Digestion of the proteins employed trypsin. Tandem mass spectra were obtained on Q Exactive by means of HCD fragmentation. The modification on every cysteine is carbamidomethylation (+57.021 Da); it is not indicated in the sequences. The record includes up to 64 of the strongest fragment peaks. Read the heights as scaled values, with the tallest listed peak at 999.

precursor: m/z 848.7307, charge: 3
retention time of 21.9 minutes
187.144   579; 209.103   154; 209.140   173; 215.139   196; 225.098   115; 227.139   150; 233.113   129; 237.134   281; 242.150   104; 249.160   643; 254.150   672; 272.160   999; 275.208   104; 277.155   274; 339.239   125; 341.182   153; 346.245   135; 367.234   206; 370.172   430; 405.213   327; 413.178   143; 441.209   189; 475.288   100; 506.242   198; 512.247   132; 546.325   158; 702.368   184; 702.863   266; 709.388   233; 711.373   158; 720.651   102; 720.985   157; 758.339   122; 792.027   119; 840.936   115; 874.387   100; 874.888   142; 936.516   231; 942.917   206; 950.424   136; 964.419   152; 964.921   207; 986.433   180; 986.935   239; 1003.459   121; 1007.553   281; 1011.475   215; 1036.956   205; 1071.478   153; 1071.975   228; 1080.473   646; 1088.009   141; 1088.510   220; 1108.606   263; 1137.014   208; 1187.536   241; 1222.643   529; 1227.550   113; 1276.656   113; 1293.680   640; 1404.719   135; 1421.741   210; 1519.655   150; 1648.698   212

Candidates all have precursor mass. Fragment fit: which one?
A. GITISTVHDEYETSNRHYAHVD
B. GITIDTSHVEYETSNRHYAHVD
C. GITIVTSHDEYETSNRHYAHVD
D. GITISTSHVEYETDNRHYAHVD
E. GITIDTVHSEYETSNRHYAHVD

Answer: D (GITISTSHVEYETDNRHYAHVD).

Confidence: near certain, 99%
Labelled peaks:
- 233.11: y2
- 254.15: b3-H2O
- 272.16: b3
- 367.23: b4-H2O
- 370.17: y3
- 413.18: int. STSH
- 441.21: y4
- 506.24: y8++
- 792.03: y20+++
- 874.39: y14++
- 874.89: y14++ isotope
- 942.92: y15++
- 986.43: y16++
- 986.94: y16++ isotope
- 1011.48: y8
- 1036.96: y17++
- 1080.47: y18++
- 1088.01: b19++
- 1088.51: b19++ isotope
- 1137.01: y19++
- 1187.54: y20++
- 1227.55: y10
- 1519.66: y12
- 1648.70: y13